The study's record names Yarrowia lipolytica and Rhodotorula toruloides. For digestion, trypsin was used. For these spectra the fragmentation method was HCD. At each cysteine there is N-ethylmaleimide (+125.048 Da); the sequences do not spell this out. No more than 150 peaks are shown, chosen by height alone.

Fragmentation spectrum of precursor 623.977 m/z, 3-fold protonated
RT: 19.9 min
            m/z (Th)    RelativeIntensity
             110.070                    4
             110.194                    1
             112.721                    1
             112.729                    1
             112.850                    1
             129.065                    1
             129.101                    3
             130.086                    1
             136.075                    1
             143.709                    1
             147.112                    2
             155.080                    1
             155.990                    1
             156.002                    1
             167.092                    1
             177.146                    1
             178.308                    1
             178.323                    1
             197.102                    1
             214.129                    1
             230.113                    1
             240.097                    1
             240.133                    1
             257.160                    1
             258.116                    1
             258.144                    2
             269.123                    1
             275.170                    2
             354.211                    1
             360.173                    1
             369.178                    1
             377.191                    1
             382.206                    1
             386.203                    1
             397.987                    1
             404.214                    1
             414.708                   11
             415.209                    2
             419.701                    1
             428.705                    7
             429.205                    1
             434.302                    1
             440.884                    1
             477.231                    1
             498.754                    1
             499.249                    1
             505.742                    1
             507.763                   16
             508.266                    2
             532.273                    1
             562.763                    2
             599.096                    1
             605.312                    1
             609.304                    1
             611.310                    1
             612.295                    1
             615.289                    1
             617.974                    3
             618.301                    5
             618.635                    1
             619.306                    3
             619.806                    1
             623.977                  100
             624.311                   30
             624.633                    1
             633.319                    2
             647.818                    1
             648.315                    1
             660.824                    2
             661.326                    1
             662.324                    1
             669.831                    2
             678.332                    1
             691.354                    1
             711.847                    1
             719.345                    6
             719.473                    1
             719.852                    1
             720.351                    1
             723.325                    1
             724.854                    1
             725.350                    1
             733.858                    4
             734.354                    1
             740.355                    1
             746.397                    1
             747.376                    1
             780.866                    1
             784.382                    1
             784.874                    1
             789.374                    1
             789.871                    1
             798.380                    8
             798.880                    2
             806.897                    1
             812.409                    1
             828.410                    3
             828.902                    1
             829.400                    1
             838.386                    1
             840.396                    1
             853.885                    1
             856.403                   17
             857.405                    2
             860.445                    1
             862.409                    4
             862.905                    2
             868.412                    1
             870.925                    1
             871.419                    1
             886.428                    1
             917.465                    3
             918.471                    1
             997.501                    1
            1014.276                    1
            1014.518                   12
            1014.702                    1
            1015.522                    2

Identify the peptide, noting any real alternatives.
GRYPTSGHPGNLTQEQK - near certain

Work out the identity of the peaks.
  110.070 imm H
  129.101 y1-H2O
  130.086 y1-NH3
  136.075 imm Y
  147.112 y1
  155.080 internal PG
  197.102 b2-NH3
  214.129 b2
  230.113 internal TQ
  257.160 y2-H2O
  258.144 y2-NH3
  269.123 internal PGN
  275.170 y2
  360.173 b7 2+
  377.191 b3
  382.206 internal PGNL
  386.203 y3-H2O
  404.214 y3
  419.701 b8-H2O 2+
  428.705 b8 2+
  429.205 b8 2+ M+1
  477.231 b9 2+
  498.754 y9-H2O 2+
  499.249 y9-NH3 2+
  505.742 b10 2+
  507.763 y9 2+
  508.266 y9 2+ M+1
  532.273 y4
  562.763 b11 2+
  611.310 internal PGNLTQ
  617.974 precursor-H2O 3+
  618.301 precursor-NH3 3+
  618.635 precursor-NH3 3+ M+1
  623.977 precursor 3+
  624.311 precursor 3+ M+1
  633.319 y5
  648.315 y12 2+
  660.824 b13-H2O 2+
  661.326 b13-H2O 2+ M+1
  669.831 b13 2+
  691.354 a7
  719.345 b7
  720.351 b7 M+1
  724.854 b14-H2O 2+
  725.350 b14-H2O 2+ M+1
  733.858 b14 2+
  734.354 b14 2+ M+1
  746.397 y6
  747.376 y14 2+
  789.374 b15-H2O 2+
  789.871 b15-NH3 2+
  798.380 b15 2+
  798.880 b15 2+ M+1
  828.410 a8
  838.386 b8-H2O
  856.403 b8
  857.405 b8 M+1
  860.445 y7
  862.409 b16 2+
  862.905 b16 2+ M+1
  917.465 y8
  918.471 y8 M+1
  1014.518 y9
  1015.522 y9 M+1

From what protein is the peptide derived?
Sec14-like protein (Rt10032_c07g3282, A0A511KH67, Rhodotorula toruloides), residues 4 to 20; the same sequence is also encoded elsewhere (other genes: 2).

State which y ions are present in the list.
y1, y2, y3, y4, y5, y6, y7, y8, y9, y12 and y14.

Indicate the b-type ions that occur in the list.
b2, b3, b7, b8, b9, b10, b11, b13, b14, b15 and b16.

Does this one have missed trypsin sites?
Yes, 1; the enzyme did not cut after R2.